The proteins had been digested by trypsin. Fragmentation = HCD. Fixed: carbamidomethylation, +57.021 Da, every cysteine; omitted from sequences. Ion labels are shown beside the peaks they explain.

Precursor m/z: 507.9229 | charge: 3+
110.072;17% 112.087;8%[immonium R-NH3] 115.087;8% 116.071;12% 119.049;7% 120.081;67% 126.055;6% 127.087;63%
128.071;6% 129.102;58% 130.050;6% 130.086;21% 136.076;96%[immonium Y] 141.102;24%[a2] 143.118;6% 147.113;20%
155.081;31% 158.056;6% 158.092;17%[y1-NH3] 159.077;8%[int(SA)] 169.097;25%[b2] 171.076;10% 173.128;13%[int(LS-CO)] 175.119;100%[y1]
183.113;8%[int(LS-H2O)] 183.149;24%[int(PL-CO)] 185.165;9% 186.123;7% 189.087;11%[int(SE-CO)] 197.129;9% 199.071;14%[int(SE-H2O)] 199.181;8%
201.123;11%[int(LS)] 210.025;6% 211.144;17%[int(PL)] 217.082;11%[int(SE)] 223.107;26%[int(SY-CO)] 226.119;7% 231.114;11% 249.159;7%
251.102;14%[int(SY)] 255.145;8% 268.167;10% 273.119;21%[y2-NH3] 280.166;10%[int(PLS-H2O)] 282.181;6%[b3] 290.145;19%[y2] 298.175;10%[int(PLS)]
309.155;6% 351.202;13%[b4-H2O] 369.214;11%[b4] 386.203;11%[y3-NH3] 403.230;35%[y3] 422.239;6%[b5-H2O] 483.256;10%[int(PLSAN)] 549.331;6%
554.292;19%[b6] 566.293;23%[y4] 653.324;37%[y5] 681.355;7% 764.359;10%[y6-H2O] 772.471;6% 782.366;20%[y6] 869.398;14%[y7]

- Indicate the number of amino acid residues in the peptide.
  The peptide is 14 residues long.

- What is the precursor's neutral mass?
  1520.747 Da = 3 × (m/z − 1.00728).

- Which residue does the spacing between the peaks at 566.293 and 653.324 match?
  The match is serine (S): gap 87.031, residue mass 87.032.

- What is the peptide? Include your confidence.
  APLSANVSESYLDR
Certainty: secure, 99%

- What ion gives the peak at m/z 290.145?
  It is y2 at m/z 290.145: the last 2 residues (DR), charge 1+.